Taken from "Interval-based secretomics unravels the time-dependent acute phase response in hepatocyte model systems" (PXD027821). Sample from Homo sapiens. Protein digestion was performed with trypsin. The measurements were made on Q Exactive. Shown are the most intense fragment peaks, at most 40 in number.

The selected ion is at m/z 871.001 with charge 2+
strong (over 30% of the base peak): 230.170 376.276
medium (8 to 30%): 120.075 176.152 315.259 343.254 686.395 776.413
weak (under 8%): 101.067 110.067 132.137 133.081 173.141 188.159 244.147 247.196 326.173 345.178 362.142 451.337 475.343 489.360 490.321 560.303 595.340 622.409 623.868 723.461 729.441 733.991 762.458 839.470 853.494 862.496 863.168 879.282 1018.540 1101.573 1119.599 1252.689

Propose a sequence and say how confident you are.
[TMT6plex]-LFNGDLETFVK[TMT6plex] (confident)

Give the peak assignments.
cleaved tag (230.170), a1 (315.259), b1 (343.254), y1 (376.276), y2 (475.343), b2 (490.321), y3 (622.409), y4 (723.461), b5 (776.413), b7 (1018.540), b8-H2O (1101.573)

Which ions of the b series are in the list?
b1, b2, b5 and b7.

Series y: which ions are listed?
y1, y2, y3 and y4.

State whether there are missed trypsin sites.
No.

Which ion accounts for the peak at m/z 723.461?
It is y4 at m/z 723.461: the last 4 residues (TFVK), charge 1+.